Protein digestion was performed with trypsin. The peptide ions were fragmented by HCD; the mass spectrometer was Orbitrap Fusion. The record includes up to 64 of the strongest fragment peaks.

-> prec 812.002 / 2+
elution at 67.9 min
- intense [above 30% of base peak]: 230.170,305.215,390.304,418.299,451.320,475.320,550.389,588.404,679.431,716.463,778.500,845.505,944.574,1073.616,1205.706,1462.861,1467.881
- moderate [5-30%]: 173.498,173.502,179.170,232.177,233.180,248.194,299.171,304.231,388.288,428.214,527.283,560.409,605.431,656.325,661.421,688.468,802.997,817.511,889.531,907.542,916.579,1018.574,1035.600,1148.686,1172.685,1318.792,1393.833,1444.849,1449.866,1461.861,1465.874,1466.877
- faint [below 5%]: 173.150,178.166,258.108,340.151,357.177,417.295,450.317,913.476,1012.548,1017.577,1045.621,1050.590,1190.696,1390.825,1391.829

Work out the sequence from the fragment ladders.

The 2+ precursor at m/z 812.002 corresponds to a neutral mass of 1621.989 Da.

Series: y; read from: C-terminus; start: water plus a proton (19.018):
y1 451.320: +432.302 = K(+304.21)
y2 550.389: +99.069 = V
y3 679.431: +129.042 = E
y4 778.500: +99.069 = V
y5 907.542: +129.042 = E
y6 1035.600: +128.058 = Q
y7 1148.686: +113.086 = L/I
y8 1205.706: +57.020 = G
From the final y ion to the whole peptide (MH+): 417.29 = L/I with the terminal +304.21

The b series is read from the N-terminus and starts from a proton (1.007):
b1 418.299: +417.292 = L/I with the terminal +304.21
b2 475.320: +57.021 = G
b3 588.404: +113.084 = L/I
b4 716.463: +128.059 = Q
b5 845.505: +129.042 = E
b6 944.574: +99.069 = V
b7 1073.616: +129.042 = E
b8 1172.685: +99.069 = V
From the last b ion up to MH+ less water: 432.30 = K(+304.21)

The match is (+304.21)-IGLQEVEVK(+304.21) (calculated mass 1621.990 Da). Note that the steps do not separate L from I.

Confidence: 99%
Annotation: internal QE (258.108), internal GLQ (299.171), cleaved tag (305.215), internal QEV (357.177), a1 (390.304), b1 (418.299), internal GLQE (428.214), y1 (451.320), b2 (475.320), y2 (550.389), a3 (560.409), b3 (588.404), y3-18 (661.421), y3 (679.431), a4 (688.468), b4 (716.463), y4 (778.500), precursor-18(2+) (802.997), a5 (817.511), b5 (845.505), y5-18 (889.531), y5 (907.542), a6 (916.579), b6 (944.574), y6-17 (1018.574), y6 (1035.600), a7 (1045.621), b7 (1073.616), y7 (1148.686), b8 (1172.685), y8 (1205.706)